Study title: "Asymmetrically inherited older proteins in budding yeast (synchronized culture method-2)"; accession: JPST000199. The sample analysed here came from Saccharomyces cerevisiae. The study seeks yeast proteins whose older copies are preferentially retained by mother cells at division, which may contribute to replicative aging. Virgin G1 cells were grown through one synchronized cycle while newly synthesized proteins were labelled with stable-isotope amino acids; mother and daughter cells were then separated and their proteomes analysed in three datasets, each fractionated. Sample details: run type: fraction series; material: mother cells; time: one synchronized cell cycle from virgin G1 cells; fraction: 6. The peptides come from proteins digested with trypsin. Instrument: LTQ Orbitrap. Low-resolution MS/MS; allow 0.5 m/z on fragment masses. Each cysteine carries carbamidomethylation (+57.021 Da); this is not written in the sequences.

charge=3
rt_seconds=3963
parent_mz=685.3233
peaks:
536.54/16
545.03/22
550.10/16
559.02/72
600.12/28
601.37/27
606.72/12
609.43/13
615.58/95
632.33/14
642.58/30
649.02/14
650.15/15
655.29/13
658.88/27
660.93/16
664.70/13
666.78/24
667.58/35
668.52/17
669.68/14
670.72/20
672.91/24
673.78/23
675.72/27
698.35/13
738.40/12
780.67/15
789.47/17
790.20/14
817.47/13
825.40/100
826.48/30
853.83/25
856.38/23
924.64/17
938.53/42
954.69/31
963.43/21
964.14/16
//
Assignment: KVTDHDCPYISESVFEK
Posterior probability: 90%
Next best: none close
Modifications: only the fixed ones | Mass error: +0.9 ppm | Explained intensity: 48% | Bond coverage: 7 of 16 | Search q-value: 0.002 | Source protein: tRNA (guanosine(18)-2'-O)-methyltransferase (TRM3, Q07527) | Observed mass: 2052.948 Da
Assigned peaks:
| m/z | ion |
|---|---|
| 559.02 | b9^2+ |
| 600.12 | y10^2+ |
| 609.43 | y5 |
| 615.58 | b10^2+ |
| 658.88 | b11^2+ |
| 738.40 | y6 |
| 825.40 | y7 |
| 826.48 | y7 13C |
| 856.38 | b7 |
| 938.53 | y8 |
| 954.69 | b16^2+ |
| 963.43 | y16^2+ |